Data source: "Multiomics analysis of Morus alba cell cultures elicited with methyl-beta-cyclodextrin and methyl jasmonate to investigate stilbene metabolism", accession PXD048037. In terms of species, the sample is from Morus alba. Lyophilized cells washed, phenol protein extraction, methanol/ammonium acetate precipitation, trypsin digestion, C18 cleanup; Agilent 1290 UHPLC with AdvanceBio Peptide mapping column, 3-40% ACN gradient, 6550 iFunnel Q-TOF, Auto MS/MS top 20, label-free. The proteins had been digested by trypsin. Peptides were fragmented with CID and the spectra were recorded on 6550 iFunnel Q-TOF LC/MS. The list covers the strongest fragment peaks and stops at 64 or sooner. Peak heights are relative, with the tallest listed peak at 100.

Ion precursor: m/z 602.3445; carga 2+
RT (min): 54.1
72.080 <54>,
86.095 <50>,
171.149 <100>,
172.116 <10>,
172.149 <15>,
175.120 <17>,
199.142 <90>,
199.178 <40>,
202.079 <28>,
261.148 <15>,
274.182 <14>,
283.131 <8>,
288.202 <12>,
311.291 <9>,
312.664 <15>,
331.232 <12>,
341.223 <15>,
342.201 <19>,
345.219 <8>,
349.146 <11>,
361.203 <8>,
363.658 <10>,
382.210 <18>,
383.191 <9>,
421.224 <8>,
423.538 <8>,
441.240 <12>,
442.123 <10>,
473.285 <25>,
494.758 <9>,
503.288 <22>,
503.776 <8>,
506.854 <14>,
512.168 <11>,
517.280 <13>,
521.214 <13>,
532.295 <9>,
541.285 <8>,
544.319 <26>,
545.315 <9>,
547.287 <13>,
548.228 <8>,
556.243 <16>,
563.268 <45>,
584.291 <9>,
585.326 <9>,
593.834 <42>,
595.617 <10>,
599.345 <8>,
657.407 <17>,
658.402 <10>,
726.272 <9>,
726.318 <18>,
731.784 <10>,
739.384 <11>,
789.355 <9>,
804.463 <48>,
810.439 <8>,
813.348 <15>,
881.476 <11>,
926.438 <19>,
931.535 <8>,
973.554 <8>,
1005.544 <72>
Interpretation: VVSNFIAQAVR [confident, 99%]
PTMs: none; Mass error: -2.2 ppm; Matched intensity: 50%; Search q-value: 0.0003; From protein: UDP-glucuronate decarboxylase (L484_026338, W9R8F1); Protein positions: 218-228; Order not fixed by the main ion series: S3-N4
Assignments: 72.080 = Imm-V, 86.095 = Imm-L/I, 171.149 = a2+, 175.120 = y1+, 199.142 = b2+, 274.182 = y2+, 345.219 = y3+, 382.210 = b4-H2O+, 383.191 = b4-NH3+, 473.285 = y4+, 494.758 = y9-NH3++, 544.319 = y5+, 547.287 = b5+, 593.834 = parent-NH3++, 657.407 = y6+, 804.463 = y7+, 1005.544 = y9+